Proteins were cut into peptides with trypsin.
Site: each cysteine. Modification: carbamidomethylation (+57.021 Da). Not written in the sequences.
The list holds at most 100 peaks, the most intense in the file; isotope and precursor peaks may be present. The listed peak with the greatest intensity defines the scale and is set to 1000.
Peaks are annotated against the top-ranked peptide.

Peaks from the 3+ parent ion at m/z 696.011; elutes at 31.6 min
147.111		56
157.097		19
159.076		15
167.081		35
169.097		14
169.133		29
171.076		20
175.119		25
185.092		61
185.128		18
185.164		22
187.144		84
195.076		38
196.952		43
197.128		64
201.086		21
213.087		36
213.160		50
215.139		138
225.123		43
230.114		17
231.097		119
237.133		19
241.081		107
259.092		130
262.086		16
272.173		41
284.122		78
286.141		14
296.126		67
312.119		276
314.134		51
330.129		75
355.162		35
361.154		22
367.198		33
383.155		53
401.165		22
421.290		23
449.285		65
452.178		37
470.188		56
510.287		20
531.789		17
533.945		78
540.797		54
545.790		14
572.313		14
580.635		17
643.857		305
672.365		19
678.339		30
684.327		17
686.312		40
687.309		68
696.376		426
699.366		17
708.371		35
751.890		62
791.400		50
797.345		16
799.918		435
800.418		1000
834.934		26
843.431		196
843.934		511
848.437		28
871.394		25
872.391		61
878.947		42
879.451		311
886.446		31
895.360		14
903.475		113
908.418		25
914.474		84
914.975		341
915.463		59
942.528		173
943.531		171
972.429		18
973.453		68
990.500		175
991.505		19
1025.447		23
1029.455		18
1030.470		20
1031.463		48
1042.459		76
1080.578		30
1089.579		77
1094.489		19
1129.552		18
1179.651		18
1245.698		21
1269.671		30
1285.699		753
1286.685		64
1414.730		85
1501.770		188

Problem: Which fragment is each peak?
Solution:
175.119 y1
230.114 internal AAS
231.097 a2
241.081 b2-H2O
259.092 b2
272.173 y2
296.126 internal PSE-H2O
312.119 b3-H2O
314.134 internal PSE
330.129 b3
383.155 b4-H2O
401.165 b4
470.188 b5-H2O
699.366 y13-NH3²⁺
791.400 y15-NH3²⁺
799.918 y15²⁺
843.431 y16²⁺
878.947 y17²⁺
886.446 y8-NH3
903.475 y8
914.474 y18²⁺
990.500 y9
991.505 y9 isotope
1089.579 y10
1285.699 y12
1414.730 y13
1501.770 y14

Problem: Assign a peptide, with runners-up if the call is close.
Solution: EEAASPSEPVVSPYAGSRPR
Est. probability: 0.99

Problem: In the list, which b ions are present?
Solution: b2, b3 and b4.

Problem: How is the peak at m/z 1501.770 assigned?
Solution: The ion observed at m/z 1501.770 is y14. It represents the last 14 residues (SEPVVSPYAGSRPR), charge 1+.